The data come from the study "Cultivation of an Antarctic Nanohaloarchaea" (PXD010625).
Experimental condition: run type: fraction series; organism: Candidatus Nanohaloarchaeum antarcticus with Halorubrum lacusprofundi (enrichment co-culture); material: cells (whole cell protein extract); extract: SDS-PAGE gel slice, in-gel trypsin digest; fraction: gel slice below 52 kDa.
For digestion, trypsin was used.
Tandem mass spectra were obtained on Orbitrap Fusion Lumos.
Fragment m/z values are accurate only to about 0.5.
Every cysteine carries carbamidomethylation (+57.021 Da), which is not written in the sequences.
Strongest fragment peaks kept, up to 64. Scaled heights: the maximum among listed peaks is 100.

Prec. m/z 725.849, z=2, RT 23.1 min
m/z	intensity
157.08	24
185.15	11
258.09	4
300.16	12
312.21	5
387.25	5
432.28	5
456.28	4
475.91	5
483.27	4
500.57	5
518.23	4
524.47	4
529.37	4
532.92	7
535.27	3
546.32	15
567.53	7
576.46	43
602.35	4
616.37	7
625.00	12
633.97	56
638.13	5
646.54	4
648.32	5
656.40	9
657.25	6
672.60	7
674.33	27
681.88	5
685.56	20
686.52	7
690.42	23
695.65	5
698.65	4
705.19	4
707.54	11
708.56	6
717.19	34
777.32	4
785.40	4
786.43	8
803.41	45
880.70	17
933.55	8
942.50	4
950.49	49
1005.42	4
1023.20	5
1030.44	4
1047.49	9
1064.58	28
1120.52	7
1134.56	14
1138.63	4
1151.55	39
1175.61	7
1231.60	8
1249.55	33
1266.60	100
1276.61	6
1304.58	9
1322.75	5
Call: AIDSNFEQNREK - 99%
Monoisotopic mass: 1449.6848 Da
Bonds covered: 11 of 11
Precursor neutral mass: 1449.683 Da
Peak identities:
432.28: y3
546.32: y4
674.33: y5
803.41: y6
950.49: y7
475.91: y7++
1064.58: y8
532.92: y8++
1151.55: y9
576.46: y9++
1266.60: y10
633.97: y10++
690.42: y11++
185.15: b2
300.16: b3
387.25: b4
648.32: b6
777.32: b7
1175.61: b10
1304.58: b11
258.09: y2-H2O
529.37: y4-NH3
656.40: y5-H2O
785.40: y6-H2O
786.43: y6-NH3
933.55: y7-NH3
1047.49: y8-NH3
1134.56: y9-NH3
1249.55: y10-NH3
625.00: y10-H2O++
483.27: b5-H2O
157.08: a2
1276.61: a11
717.19: p-H2O++